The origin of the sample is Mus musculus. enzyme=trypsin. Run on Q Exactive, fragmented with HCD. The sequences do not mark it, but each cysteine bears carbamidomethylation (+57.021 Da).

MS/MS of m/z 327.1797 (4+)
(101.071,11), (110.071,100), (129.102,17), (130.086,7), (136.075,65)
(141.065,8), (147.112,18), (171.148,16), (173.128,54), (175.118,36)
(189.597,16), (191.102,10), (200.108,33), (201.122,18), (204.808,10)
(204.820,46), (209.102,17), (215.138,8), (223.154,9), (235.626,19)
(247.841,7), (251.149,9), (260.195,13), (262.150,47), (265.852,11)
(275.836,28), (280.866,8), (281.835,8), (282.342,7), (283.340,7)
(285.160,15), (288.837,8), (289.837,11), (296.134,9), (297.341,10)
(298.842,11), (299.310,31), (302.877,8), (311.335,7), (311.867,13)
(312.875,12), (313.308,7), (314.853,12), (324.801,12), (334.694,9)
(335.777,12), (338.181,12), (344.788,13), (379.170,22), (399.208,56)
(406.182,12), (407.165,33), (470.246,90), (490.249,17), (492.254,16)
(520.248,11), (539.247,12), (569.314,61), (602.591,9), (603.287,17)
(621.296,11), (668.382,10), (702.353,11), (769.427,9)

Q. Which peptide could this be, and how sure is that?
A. QGTHITVVAHSR 99%

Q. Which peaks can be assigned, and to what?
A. [(175.118, "y1"), (262.150, "y2"), (399.208, "y3"), (200.108, "y3++"), (470.246, "y4"), (235.626, "y4++"), (569.314, "y5"), (285.160, "y5++"), (668.382, "y6"), (334.694, "y6++"), (769.427, "y7"), (191.102, "y3-H2O++"), (406.182, "b4-H2O"), (407.165, "b4-NH3"), (520.248, "b5-NH3"), (621.296, "b6-NH3"), (101.071, "a1"), (173.128, "internal-TV-CO"), (201.122, "internal-TV"), (209.102, "internal-AH"), (215.138, "internal-IT"), (223.154, "internal-HI-CO"), (251.149, "internal-HI"), (296.134, "internal-GTH"), (110.071, "Imm-H")]

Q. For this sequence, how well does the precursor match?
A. Calc. m/z 327.1810, error -4.0 ppm.